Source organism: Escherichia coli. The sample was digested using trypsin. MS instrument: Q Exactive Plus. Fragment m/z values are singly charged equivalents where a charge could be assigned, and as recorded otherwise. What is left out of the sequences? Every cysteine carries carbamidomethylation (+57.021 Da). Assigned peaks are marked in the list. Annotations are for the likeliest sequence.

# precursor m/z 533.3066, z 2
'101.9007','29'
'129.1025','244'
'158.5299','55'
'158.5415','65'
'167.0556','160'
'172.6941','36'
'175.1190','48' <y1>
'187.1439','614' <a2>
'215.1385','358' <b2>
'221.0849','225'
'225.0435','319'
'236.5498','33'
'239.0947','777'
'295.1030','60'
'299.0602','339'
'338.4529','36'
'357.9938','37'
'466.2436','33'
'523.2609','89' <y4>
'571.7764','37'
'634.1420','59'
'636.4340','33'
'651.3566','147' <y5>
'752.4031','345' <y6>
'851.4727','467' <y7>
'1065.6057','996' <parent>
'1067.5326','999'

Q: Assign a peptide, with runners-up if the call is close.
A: TLVTKNSFR (firm)

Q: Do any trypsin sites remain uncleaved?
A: 1 skipped, after K5.

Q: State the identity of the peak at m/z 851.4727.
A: The identity of the m/z 851.4727 peak is y7: the last 7 residues (VTKNSFR), charge 1+.